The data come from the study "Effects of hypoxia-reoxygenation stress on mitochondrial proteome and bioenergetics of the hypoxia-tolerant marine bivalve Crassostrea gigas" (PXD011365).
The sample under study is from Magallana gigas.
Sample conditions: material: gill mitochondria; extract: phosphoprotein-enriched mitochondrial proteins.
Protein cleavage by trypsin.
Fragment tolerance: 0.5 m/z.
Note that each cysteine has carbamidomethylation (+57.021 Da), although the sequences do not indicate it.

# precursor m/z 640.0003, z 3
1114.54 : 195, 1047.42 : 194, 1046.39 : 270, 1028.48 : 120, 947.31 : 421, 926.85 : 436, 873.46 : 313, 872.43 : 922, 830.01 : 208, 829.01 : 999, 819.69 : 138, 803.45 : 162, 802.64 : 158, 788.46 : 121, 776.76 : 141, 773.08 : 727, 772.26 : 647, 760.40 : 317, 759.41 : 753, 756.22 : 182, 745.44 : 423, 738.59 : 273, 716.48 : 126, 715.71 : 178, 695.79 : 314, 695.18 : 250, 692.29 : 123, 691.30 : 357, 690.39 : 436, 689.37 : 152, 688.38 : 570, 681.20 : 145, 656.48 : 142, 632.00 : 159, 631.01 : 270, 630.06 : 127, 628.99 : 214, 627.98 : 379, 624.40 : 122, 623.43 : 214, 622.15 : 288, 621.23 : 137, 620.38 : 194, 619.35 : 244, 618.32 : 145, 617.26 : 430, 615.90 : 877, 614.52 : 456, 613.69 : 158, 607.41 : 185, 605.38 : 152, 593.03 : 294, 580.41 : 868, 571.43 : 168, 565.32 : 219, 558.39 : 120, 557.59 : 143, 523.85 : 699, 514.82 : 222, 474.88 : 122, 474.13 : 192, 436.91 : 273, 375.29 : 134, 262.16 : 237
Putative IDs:
* EALEDFNQVLAAELLDK (confidence 99%)
Modifications: none
Theoretical neutral mass: 1916.9731 Da
Error: +3.1 ppm
Intensity explained: 54%
Stretches of unproven order: E1-E4, D5-F6, N7-Q8, D16-K17
Fragment annotation: {"262.16": "y2", "375.29": "y3", "617.26": "y5", "688.38": "y6", "759.41": "y7", "872.43": "y8", "436.91": "y8^2+", "607.41": "y11^2+", "738.59": "y13^2+", "947.31": "b8", "474.13": "b8^2+", "1046.39": "b9", "523.85": "b9^2+", "580.41": "b10^2+", "615.90": "b11^2+", "715.71": "b13^2+", "772.26": "b14^2+", "829.01": "b15^2+", "514.82": "b9-H2O^2+", "571.43": "b10-H2O^2+", "618.32": "y5 13C", "689.37": "y6 13C", "760.40": "y7 13C", "873.46": "y8 13C", "1047.42": "b9 13C"}